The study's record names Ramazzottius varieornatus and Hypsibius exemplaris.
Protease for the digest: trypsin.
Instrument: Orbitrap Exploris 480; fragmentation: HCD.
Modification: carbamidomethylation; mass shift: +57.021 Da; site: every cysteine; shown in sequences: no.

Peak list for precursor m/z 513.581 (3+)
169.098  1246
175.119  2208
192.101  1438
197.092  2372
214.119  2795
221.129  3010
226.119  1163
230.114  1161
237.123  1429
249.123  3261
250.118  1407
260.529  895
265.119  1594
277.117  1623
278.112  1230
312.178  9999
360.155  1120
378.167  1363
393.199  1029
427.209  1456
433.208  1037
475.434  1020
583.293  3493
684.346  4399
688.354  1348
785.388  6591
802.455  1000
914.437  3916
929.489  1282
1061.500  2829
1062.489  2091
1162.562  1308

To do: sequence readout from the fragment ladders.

For the precursor at m/z 513.581 in charge state 3+, the neutral mass is 1537.721 Da.

From the C-terminus, the y series, with water plus one proton (19.018) as its origin:
y1 175.119: +156.101 = R
y2 312.178: +137.059 = H
y3 427.209: +115.031 = D
y(n) 583.293: +156.084 = a gap (could be R, or G + V, in either order)
y(n) 684.346: +101.053 = T
y(n) 785.388: +101.042 = T
y(n) 914.437: +129.049 = E
y(n) 1061.500: +147.063 = F
y(n) 1162.562: +101.062 = T
Remainder from the last y ion to MH+: 376.17 = a stretch that the mass alone does not identify

What the steps support is [376.17]TFETT[156.084]DHR; they leave the rest open.

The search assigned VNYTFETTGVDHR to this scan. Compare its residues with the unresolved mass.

The gap of 376.17 is VNY, calculated 376.175.
The gap of 156.084 is GV, calculated 156.090.
The whole peptide comes to 1537.716 Da, against 1537.721 measured.

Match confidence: 0.99
Annotated peaks:
| m/z | ion |
|---|---|
| 175.119 | y1 |
| 197.092 | b2-NH3 |
| 214.119 | b2 |
| 221.129 | int(TF-CO) |
| 237.123 | int(YT-CO) |
| 249.123 | int(TF) |
| 250.118 | int(NY-CO) |
| 265.119 | int(YT) |
| 277.117 | int(FE) |
| 278.112 | int(NY) |
| 312.178 | y2 |
| 360.155 | b3-NH3 |
| 378.167 | int(TFE) |
| 393.199 | y7(2+) |
| 427.209 | y3 |
| 583.293 | y5 |
| 684.346 | y6 |
| 785.388 | y7 |
| 914.437 | y8 |
| 1061.500 | y9 |
| 1162.562 | y10 |